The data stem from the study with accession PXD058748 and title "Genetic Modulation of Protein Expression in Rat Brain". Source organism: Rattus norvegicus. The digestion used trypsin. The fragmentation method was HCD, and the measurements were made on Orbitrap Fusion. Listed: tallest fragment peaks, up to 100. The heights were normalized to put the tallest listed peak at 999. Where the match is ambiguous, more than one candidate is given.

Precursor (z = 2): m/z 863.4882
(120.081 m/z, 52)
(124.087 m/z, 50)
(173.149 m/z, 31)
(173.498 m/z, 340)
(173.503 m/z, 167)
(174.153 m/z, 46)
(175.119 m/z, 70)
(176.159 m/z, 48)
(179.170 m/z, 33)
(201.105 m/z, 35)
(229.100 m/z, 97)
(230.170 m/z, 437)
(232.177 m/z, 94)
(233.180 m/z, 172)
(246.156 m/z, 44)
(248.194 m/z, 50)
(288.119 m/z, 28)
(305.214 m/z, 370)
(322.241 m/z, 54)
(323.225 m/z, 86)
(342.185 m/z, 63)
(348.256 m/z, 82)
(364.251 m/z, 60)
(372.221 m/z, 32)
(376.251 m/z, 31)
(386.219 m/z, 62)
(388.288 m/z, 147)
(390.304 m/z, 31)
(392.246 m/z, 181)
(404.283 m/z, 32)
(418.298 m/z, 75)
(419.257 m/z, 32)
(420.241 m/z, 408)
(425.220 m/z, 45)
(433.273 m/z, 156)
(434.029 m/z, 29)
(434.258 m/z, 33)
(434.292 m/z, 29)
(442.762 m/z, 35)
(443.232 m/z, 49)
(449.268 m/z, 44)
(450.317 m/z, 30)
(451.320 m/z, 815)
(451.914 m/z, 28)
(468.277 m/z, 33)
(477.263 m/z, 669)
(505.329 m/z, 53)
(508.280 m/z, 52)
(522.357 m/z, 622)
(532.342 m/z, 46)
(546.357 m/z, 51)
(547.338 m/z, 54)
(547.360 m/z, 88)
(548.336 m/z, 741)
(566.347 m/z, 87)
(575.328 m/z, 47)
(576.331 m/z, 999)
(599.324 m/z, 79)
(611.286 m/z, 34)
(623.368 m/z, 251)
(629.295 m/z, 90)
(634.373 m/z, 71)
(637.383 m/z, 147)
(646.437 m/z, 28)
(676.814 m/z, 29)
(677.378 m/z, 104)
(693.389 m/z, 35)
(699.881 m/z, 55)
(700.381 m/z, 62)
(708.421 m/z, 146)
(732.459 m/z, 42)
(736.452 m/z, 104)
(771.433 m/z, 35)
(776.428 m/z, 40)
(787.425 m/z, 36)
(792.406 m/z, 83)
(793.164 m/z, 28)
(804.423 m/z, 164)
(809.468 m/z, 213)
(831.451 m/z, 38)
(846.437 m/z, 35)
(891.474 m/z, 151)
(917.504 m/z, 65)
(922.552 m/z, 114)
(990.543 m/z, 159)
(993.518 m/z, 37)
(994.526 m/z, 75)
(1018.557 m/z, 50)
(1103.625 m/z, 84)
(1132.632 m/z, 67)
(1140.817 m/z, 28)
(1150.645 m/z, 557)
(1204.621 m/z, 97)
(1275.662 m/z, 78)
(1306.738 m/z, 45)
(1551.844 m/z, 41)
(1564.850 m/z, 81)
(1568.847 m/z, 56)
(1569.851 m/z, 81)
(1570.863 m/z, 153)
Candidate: (tmtpro)-DGVPMLTADAK(tmtpro)
Confidence: 99%
Modifications: a TMTpro tag on the N-terminus and a TMTpro tag on K11
Precursor error: -0.6 ppm
Share of listed intensity explained: 57%
Backbone bonds with an ion: 9 of 10
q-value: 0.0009
Measured neutral mass: 1724.962 Da
Order not fixed by the main ion series: P4-M5
Peak assignments: 451.32 y1+; 522.36 y2+; 637.38 y3+; 708.42 y4+; 809.47 y5+; 922.55 y6+; 1150.65 y8+; 1306.74 y10+; 420.24 b1+; 477.26 b2+; 576.33 b3+; 804.42 b5+; 917.50 b6+; 1018.56 b7+; 1204.62 b9+; 1275.66 b10+; 434.29 y1-NH3+; 505.33 y2-NH3+; 1132.63 y8-H2O+; 392.25 a1+; 449.27 a2+; 548.34 a3+; 776.43 a5+; 201.11 int(PM-CO); 229.10 int(PM); 288.12 int(TAD); 342.19 int(PML); 443.23 int(PMLT); 629.30 int(PMLTAD); 305.21 whole tag